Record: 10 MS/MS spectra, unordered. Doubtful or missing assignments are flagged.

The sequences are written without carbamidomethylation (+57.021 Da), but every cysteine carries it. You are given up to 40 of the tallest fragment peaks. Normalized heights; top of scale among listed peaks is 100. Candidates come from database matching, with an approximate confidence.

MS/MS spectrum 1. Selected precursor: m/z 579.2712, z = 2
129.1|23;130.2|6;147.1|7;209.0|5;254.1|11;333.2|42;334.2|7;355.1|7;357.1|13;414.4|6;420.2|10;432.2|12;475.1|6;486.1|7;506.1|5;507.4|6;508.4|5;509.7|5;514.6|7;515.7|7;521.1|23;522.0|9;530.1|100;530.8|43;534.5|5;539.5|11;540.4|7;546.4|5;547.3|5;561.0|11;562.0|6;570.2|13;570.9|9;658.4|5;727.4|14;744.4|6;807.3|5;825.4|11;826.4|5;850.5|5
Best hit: QKES(+79.97)GSKWK
Estimated probability: 50%
Also possible: QKESGS(+79.97)KWK, probability 35%
Source protein: Protein O-glucosyltransferase 1 (POGLUT1, Q8NBL1) | Species: Homo sapiens
Explained peaks for the first candidate:
| m/z | ion |
|---|---|
| 129.1 | y1-18 |
| 147.1 | y1 |
| 333.2 | y2 |
| 530.1 | p-98^2+ |
| 570.2 | p-18^2+ |
| 727.4 | b7-98 |
| 807.3 | b7-18 |
| 825.4 | b7 |
| 826.4 | b7 13C |

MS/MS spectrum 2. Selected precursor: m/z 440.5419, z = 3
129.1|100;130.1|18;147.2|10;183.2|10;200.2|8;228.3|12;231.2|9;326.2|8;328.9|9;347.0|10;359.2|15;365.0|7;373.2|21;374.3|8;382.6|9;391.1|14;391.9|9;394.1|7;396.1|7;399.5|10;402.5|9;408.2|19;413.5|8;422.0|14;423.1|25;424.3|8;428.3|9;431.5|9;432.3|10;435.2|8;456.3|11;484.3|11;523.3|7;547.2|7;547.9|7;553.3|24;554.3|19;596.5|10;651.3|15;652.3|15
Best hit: KTEVQAHS(+79.97)PSR
Estimated probability: 90%
Also possible: KTEVQAHSPS(+79.97)R, probability 5%
Calculated mass: 1318.6031 Da | Explained intensity: 11% | Source protein: Microtubule-associated protein 2 (MAP2, P11137) | Species: Homo sapiens
Explained peaks for the first candidate:
| m/z | ion |
|---|---|
| 359.2 | y3 or b3 |
| 408.2 | p-98^3+ |
| 428.3 | y4-98 |
| 547.2 | y10-98^2+ |
| 596.5 | y10^2+ |

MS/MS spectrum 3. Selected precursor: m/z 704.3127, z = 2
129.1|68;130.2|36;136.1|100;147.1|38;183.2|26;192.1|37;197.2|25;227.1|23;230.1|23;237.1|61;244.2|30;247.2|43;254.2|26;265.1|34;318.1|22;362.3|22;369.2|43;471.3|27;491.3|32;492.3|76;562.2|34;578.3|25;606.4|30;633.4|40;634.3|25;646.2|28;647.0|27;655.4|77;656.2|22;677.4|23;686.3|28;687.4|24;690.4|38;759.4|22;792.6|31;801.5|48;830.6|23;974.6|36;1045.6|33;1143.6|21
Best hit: no confident match

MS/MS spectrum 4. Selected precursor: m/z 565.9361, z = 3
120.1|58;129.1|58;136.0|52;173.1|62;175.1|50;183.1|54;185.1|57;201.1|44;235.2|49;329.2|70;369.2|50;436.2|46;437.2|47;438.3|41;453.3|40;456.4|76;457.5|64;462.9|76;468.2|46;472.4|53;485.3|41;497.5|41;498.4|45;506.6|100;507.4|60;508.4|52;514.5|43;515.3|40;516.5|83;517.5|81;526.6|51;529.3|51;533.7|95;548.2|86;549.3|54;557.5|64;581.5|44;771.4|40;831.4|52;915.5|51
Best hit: VTSSVPLPSGSTSS(+79.97)PGR
Estimated probability: 80%
Also possible: VTSSVPLPSGSTS(+79.97)SPGR, probability 15%
Source protein: Sorting nexin-17 (SNX17, Q15036) | Species: Homo sapiens
Explained peaks for the first candidate:
| m/z | ion |
|---|---|
| 173.1 | a2 |
| 175.1 | y1 |
| 201.1 | b2 |
| 329.2 | y3 |
| 485.3 | y5-98 |
| 506.6 | y10^2+ or b11^2+ |
| 533.7 | p-98^3+ |
| 557.5 | b12^2+ |
| 771.4 | y7 |
| 915.5 | y9 |

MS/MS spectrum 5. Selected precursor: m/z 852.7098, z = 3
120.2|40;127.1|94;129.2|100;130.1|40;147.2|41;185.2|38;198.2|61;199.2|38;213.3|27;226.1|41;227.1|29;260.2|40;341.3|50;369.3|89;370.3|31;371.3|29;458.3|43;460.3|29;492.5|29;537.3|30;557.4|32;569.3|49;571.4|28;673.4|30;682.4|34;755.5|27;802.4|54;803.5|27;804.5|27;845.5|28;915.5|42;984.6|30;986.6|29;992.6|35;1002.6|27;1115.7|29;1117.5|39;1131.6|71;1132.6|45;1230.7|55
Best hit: HSGFEDELSEVLENQSS(+79.97)QAELK
Estimated probability: 75%
Also possible: HSGFEDELSEVLENQS(+79.97)SQAELK, probability 25%
Source protein: Chromogranin-A (CHGA, P10645) | Species: Homo sapiens
Explained peaks for the first candidate:
| m/z | ion |
|---|---|
| 120.2 | imm. F |
| 129.2 | y1-18 |
| 147.2 | y1 |
| 260.2 | y2 |
| 458.3 | b8^2+ |
| 460.3 | y4 |
| 571.4 | y5-17 |
| 673.4 | b6 |
| 755.5 | y6 |
| 802.4 | b7 |
| 803.5 | b7 13C |
| 915.5 | b8 |
| 984.6 | b9-18 |
| 986.6 | y9-98 |
| 1002.6 | b9 |
| 1115.7 | y10-98 |
| 1131.6 | b10 |
| 1132.6 | b10 13C |
| 1230.7 | b11 |

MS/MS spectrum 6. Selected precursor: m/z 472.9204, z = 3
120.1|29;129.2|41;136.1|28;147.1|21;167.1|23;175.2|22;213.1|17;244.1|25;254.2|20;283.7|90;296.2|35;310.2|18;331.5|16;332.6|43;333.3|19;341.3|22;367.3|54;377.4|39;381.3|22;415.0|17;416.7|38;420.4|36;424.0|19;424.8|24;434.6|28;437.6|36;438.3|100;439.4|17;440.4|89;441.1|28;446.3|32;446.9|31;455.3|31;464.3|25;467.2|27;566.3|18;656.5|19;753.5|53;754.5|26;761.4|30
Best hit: RPSRS(+79.97)PPSLALR
Estimated probability: 85%
Also possible: RPS(+79.97)RSPPSLALR, probability 10%
Calculated mass: 1415.7398 Da | Explained intensity: 46% | Source protein: Rho guanine nucleotide exchange factor 11 (ARHGEF11, O15085) | Species: Homo sapiens
Explained peaks for the first candidate:
| m/z | ion |
|---|---|
| 129.2 | a1 |
| 175.2 | y1 |
| 254.2 | b2 |
| 283.7 | b5-98^2+ |
| 332.6 | b5^2+ or b6-98^2+ |
| 341.3 | b3 |
| 377.4 | y7^2+ |
| 381.3 | b6^2+ |
| 415.0 | b11^3+ or y11-18^3+ |
| 440.4 | p-98^3+ |
| 464.3 | b8-18^2+ |
| 467.2 | p-18^3+ |
| 566.3 | b5-98 |
| 656.5 | y6 |
| 753.5 | y7 |
| 754.5 | y7 13C |
| 761.4 | b6 |

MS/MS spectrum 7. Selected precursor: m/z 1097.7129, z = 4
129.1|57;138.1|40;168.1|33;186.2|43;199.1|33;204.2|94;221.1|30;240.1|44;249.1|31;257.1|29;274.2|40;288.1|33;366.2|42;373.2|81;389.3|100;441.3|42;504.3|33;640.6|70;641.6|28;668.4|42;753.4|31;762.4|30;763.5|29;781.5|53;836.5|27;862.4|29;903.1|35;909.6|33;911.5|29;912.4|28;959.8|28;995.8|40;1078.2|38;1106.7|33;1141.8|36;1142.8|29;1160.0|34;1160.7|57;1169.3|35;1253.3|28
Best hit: unassigned

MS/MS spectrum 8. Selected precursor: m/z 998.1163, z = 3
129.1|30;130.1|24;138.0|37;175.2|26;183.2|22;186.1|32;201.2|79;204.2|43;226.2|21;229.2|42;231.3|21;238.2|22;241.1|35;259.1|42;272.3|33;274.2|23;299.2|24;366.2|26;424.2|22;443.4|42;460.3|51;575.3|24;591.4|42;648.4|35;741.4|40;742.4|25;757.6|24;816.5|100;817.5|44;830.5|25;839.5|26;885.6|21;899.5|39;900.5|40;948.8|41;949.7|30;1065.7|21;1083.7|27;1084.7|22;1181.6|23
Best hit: unassigned

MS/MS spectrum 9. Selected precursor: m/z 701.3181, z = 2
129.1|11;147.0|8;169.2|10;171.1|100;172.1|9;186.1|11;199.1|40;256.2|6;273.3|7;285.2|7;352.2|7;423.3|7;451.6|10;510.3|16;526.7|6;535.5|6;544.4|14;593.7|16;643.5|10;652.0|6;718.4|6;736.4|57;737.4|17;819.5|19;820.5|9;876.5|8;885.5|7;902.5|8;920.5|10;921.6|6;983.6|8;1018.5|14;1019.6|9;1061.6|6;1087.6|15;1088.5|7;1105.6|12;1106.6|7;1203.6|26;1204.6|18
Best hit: VVGQTT(+79.97)PESFEK
Estimated probability: 90%
Also possible: VVGQT(+79.97)TPESFEK, probability 10%
Calculated mass: 1400.6225 Da | Explained intensity: 67% | Source protein: A-kinase anchor protein 12 (AKAP12, Q02952) | Species: Homo sapiens
Explained peaks for the first candidate:
| m/z | ion |
|---|---|
| 129.1 | y1-18 |
| 147.0 | y1 |
| 171.1 | a2 |
| 199.1 | b2 |
| 256.2 | b3 |
| 423.3 | y3 |
| 510.3 | y4 |
| 652.0 | y11^2+ |
| 718.4 | y6-18 |
| 736.4 | y6 |
| 737.4 | y6 13C |
| 819.5 | y7-98 |
| 820.5 | y7-98 13C |
| 920.5 | y8-98 |
| 921.6 | y8-98 13C |
| 1018.5 | y8 |
| 1019.6 | y8 13C |
| 1105.6 | y10-98 |
| 1106.6 | y10-98 13C |
| 1203.6 | y10 |

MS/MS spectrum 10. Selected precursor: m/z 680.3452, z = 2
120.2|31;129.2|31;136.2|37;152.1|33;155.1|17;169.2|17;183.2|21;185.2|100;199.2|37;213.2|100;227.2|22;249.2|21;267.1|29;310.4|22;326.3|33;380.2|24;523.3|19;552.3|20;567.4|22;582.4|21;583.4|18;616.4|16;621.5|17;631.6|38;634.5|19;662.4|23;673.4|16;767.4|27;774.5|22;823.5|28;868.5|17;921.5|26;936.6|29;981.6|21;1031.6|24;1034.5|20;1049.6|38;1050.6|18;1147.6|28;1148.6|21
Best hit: IVLLDSS(+79.97)LEYK
Estimated probability: 75%
Also possible: IVLLDS(+79.97)SLEYK, probability 25%
Source protein: T-complex protein 1 subunit gamma (CCT3, P49368) | Species: Homo sapiens
Explained peaks for the first candidate:
| m/z | ion |
|---|---|
| 129.2 | y1-18 |
| 136.2 | imm. Y |
| 185.2 | a2 |
| 213.2 | b2 |
| 310.4 | y2 |
| 326.3 | b3 |
| 552.3 | y4 |
| 621.5 | y5-98 |
| 631.6 | p-98^2+ |
| 823.5 | y7-98 or b8-98 |
| 921.5 | y7 |
| 936.6 | y8-98 |
| 1034.5 | y8 |
| 1049.6 | y9-98 |
| 1050.6 | b9 |
| 1147.6 | y9 |

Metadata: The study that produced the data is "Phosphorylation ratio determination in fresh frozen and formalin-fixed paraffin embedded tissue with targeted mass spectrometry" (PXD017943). Source species: Homo sapiens. Instrument = Orbitrap Fusion Lumos. Low-resolution MS/MS; allow 0.5 m/z on fragment masses.